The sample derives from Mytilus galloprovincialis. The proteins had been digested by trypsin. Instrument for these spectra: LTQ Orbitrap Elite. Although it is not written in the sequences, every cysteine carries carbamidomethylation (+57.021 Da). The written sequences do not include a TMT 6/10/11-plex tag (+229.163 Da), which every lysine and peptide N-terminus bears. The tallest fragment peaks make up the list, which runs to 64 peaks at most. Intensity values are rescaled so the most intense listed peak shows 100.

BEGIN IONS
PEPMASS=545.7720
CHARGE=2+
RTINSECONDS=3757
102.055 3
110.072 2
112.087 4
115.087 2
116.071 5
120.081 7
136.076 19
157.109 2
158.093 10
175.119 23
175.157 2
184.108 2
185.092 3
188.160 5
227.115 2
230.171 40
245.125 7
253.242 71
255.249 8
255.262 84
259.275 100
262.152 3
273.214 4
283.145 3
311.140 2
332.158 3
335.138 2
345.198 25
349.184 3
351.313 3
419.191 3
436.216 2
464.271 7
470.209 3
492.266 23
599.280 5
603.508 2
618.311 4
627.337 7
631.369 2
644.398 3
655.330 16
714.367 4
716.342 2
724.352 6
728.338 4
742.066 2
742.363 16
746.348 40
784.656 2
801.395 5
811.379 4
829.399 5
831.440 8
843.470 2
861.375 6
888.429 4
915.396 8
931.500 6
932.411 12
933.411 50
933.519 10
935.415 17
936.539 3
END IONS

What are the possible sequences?
DFYSSSR (0.99)

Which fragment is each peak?
y1 = 175.119, y2 = 262.152, y3 = 349.184, y4 = 436.216, y5 = 599.280, y6 = 746.348, b1 = 345.198, b2 = 492.266, b3 = 655.330, b4 = 742.363, b5 = 829.399, y1-H2O = 157.109, y1-NH3 = 158.093, y2-NH3 = 245.125, y3-NH3 = 332.158, y4-NH3 = 419.191, y6-H2O = 728.338, b4-H2O = 724.352, b5-H2O = 811.379, a2 = 464.271, a3 = 627.337, a4 = 714.367, a5 = 801.395, immonium R-NH3 = 112.087, immonium F = 120.081, immonium Y = 136.076, cleaved tag = 230.171

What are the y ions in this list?
y1, y2, y3, y4, y5 and y6.